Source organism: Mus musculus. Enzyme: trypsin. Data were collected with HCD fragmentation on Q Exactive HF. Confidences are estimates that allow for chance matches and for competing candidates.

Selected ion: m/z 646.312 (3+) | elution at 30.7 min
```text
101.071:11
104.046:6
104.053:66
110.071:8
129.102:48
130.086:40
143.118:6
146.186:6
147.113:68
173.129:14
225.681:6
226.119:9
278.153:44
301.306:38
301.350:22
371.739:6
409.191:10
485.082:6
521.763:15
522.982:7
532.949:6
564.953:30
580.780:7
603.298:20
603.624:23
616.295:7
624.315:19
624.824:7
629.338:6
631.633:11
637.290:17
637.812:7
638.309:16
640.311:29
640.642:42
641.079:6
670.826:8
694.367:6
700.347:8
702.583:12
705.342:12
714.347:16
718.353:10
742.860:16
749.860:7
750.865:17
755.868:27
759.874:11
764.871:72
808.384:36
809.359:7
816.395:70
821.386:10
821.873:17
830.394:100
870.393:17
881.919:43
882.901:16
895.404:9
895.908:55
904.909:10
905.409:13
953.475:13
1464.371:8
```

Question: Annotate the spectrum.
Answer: 147.113 y(1) | 278.153 y(2) | 409.191 y(3) | 808.384 y(8) | 895.404 y(9) | 624.315 y(12)++ | 718.353 y(14)++ | 564.953 y(16)+++ | 603.298 y(17)+++ | 521.763 b(9)++ | 670.826 b(13)++ | 714.347 b(14)++ | 764.871 b(15)++ | 830.394 b(16)++ | 895.908 b(17)++ | 129.102 y(1)-H2O | 130.086 y(1)-NH3 | 759.874 y(15)-H2O++ | 705.342 b(14)-H2O++ | 755.868 b(15)-H2O++ | 821.386 b(16)-H2O++ | 821.873 b(16)-NH3++ | 640.311 precursor-H2O+++ | 640.642 precursor-NH3+++ | 104.053 immonium M

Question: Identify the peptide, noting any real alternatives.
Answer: EN[+0.9840]RTSTPVRSPGGSTMMK (0.90)